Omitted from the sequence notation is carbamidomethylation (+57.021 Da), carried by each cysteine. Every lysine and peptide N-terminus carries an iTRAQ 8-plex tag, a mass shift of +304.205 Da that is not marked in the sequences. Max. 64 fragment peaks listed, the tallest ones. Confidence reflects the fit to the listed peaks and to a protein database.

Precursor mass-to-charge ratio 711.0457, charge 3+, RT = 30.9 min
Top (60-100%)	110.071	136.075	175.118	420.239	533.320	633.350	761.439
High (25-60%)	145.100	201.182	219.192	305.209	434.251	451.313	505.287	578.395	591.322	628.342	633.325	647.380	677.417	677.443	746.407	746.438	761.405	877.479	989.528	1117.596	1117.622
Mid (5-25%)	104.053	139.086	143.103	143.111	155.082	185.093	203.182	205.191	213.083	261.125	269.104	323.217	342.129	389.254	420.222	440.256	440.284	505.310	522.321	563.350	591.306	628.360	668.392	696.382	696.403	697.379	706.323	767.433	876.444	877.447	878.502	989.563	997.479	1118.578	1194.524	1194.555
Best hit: EAQIMHQLDNPYIVR 99%
Modifications: only the fixed ones | Elemental formula: C87[13C]7H151N26[15N]O27S | Calculated monoisotopic mass: 2130.1199 Da | Error: -2.2 ppm | Intensity explained: 41% | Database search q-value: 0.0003 | Protein: Tyrosine-protein kinase (ZAP70, A0ABI7XBD1) | Taxon: Felis catus | Residues whose order the peaks leave open: P11-V14
Explained peaks: 175.118 [y(1)], 647.380 [y(5)], 761.439 [y(6)], 876.444 [y(7)], 989.528 [y(8)], 1117.596 [y(9)], 434.251 [b(1)], 505.287 [b(2)], 633.350 [b(3)], 746.438 [b(4)], 877.479 [b(5)], 628.342 [b(8) 2+], 104.053 [immonium M], 110.071 [immonium H], 136.075 [immonium Y], 305.209 [cleaved tag]

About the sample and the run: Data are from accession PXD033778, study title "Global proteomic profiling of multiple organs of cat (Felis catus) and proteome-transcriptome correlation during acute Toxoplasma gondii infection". The sample analysed here came from Felis catus. Sample details: time: 7 days post-infection. Enzymatic digestion was performed using trypsin. MS instrument: TripleTOF 5600.